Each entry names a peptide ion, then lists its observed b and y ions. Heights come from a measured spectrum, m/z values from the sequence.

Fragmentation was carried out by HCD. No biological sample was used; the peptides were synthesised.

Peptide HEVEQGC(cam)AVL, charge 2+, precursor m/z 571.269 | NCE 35
132.102 21 y1
231.170 24 y2
267.109 25 b2
312.143 28 b5²⁺
340.654 27 b6²⁺
366.177 22 b3
420.669 4 b7²⁺
495.220 44 b4
623.278 39 b5
680.300 48 b6
840.331 56 b7
911.368 100 b8
1010.436 9 b9

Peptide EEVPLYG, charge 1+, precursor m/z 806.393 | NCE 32
239.103 61 y2
259.092 50 b2
352.187 15 y3
358.161 11 b3
449.239 100 y4
455.214 8 b4
548.308 6 y5
568.298 3 b5
731.361 1 b6

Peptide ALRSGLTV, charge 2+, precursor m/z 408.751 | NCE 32
118.086 52 y1
185.128 3 b2
219.134 39 y2
341.230 11 b3
350.211 8 b7²⁺
428.262 3 b4
485.283 29 b5
598.367 100 b6
632.373 12 y6
699.415 42 b7
745.457 2 y7

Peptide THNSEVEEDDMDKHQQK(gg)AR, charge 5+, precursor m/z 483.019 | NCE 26
239.114 27 b2
285.119 18 b5²⁺
353.157 14 b3
419.216 6 y9³⁺
440.189 33 b4
457.558 15 y10³⁺
495.900 18 y11³⁺
505.286 20 y7²⁺
538.914 40 y12³⁺
562.800 12 y8²⁺
569.231 100 b5
581.929 83 y13³⁺
614.951 57 y14³⁺
628.320 15 y9²⁺
668.300 12 b6
685.833 21 y10²⁺
743.347 37 y11²⁺
807.868 41 y12²⁺
872.389 16 y13²⁺
881.470 7 y6

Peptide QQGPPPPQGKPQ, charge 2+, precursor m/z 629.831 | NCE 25
147.076 100 y1
244.129 81 y2
257.124 32 b2
314.146 18 b3
411.199 11 b4
424.735 18 y8²⁺
429.246 14 y4
473.261 60 y9²⁺
501.772 47 y10²⁺
556.796 10 b11²⁺
654.357 36 y6
751.410 67 y7
848.462 82 y8
945.515 47 y9
1002.537 83 y10

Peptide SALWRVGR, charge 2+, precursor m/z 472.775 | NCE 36
159.076 100 b2
175.119 83 y1
232.140 33 y2
272.160 25 b3
331.209 86 y3
337.198 33 y5²⁺
393.740 31 y6²⁺
429.259 33 y7²⁺
487.310 6 y4
614.341 53 b5
673.389 19 y5
713.409 6 b6
770.431 67 b7
786.473 11 y6

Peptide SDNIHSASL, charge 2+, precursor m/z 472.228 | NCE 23
110.071 6 Imm-H
132.102 81 y1
203.066 52 b2
219.134 89 y2
290.171 2 y3
317.109 13 b3
363.164 5 b7²⁺
371.198 5 y7²⁺
377.203 4 y4
406.680 11 b8²⁺
428.712 3 y8²⁺
430.193 5 b4
514.262 31 y5
567.252 19 b5
627.346 17 y6
654.284 10 b6
725.321 63 b7
741.389 68 y7
812.353 100 b8
856.416 11 y8

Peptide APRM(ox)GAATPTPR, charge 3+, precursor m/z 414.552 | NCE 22
235.640 36 y4²⁺
265.131 4 b5²⁺
272.172 4 y2
286.164 11 y5²⁺
300.650 18 b6²⁺
336.168 16 b7²⁺
386.692 28 b8²⁺
470.272 100 y4
529.255 4 b5
537.280 3 y10²⁺
571.320 13 y5
585.806 3 y11²⁺
600.292 13 b6
642.357 12 y6
671.329 20 b7
772.377 10 b8

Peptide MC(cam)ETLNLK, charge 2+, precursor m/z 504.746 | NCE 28
147.113 7 y1
260.197 6 y2
292.078 43 b2
374.240 10 y3
421.121 7 b3
439.226 46 y7²⁺
487.324 9 y4
522.169 3 b4
588.372 33 y5
635.253 1 b5
717.414 100 y6
749.296 2 b6
862.380 2 b7
877.445 78 y7

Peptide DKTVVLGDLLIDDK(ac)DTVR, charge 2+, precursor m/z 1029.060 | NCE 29
175.119 9 y1
244.129 18 b2
345.177 16 b3
375.235 15 y3
444.245 28 b4
543.314 27 b5
656.398 22 b6
660.367 25 y5
775.394 19 y6
828.446 14 b8
890.421 36 y7
941.530 9 b9
971.546 4 y17²⁺
1003.505 37 y8
1054.614 8 b10
1116.589 35 y9
1229.674 36 y10
1344.701 19 y11
1401.722 100 y12
1514.806 72 y13
1613.875 38 y14
1712.943 9 y15
1813.991 5 y16